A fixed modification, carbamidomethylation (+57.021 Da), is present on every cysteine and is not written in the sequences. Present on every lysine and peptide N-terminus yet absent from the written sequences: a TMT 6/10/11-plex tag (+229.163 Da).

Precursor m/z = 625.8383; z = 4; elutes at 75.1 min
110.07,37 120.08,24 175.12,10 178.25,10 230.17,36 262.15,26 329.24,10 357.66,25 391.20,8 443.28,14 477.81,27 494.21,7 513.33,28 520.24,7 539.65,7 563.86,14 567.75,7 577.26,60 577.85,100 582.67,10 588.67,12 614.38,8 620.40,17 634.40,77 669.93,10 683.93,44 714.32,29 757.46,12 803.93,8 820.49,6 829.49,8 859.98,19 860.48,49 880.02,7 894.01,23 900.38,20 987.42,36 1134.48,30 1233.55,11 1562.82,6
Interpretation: VGGPGKAELVFSGEHGEESR
Assignment confidence: very strong
Mods: only the fixed ones; Molecular formula: C103[13C]8H176N28[15N]2O35; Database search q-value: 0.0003; Protein match: Isocitrate dehydrogenase [NADP] (Dhaf_1523, B8FP50); Protein positions: 146-165; Measured neutral mass: 2499.324 Da; Stretches of unproven order: P4-K6
Peak assignments: {"175.12": "y1 +R", "262.15": "y2 +S", "391.20": "y3 +E", "520.24": "y4 +E", "577.26": "y5 +G", "714.32": "y6 +H", "357.66": "y6^2", "900.38": "y8 +GE", "987.42": "y9 +S", "494.21": "y9^2", "1134.48": "y10 +F", "567.75": "y10^2", "1233.55": "y11 +V", "329.24": "b1 +V", "443.28": "b3 +GG", "477.81": "b6^2 +PGK", "513.33": "b7^2 +A", "577.85": "b8^2 +E", "634.40": "b9^2 +L", "683.93": "b10^2 +V", "757.46": "b11^2 +F", "829.49": "b13^2 +SG", "894.01": "b14^2 +E", "820.49": "b13-H2O^2", "110.07": "H immonium", "120.08": "F immonium", "230.17": "tag ion"}

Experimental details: Material from Desulfitobacterium hafniense DCB-2 was analysed. Experimental condition: strain: DCB-2; material: cells; extract: OFF-Gel peptide fraction; fraction: 03. Enzymatic digestion was performed using trypsin. Instrument: Orbitrap Fusion Lumos; fragmentation: HCD.